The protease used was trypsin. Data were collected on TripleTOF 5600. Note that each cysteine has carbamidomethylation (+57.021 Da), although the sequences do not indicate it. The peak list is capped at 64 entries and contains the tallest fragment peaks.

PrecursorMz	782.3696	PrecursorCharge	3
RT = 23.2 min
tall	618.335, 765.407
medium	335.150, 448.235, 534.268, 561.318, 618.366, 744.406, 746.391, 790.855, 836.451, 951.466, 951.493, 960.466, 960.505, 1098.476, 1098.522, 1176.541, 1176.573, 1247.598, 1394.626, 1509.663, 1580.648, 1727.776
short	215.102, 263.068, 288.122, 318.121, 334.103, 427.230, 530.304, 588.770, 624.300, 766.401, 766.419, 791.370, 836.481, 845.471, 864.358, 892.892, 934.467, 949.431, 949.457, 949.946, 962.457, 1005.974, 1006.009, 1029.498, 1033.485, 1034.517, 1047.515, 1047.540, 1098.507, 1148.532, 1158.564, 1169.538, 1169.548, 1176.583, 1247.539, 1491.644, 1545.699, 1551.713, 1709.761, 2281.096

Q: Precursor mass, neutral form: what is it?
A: From (m/z − 1.00728) × 3 we get 2344.087 Da.

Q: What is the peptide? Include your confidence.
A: VDYRPITDSEAM(+15.99)DAFGLLCR (99%)

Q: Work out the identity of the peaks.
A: b2 (215.102) | int M(+15.99)D (263.068) | int SEA (288.122) | y2-NH3 (318.121) | y2 (335.150) | y3 (448.235) | b4 (534.268) | y4 (561.318) | b10++ (588.770) | y5 (618.335) | b11++ (624.300) | b6 (744.406) | y6 (765.407) | b14++ (790.855) | y7 (836.451) | b16++ (892.892) | b17++ (949.431) | y8 (951.466) | b8 (960.466) | b18++ (1005.974) | b9-H2O (1029.498) | y9-CH4SO (1034.517) | b9 (1047.515) | y9 (1098.507) | b10-H2O (1158.564) | y10 (1169.548) | b10 (1176.541) | b11 (1247.598) | b12 (1394.626) | b13-H2O (1491.644) | b13 (1509.663) | b15-H2O (1709.761) | b15 (1727.776)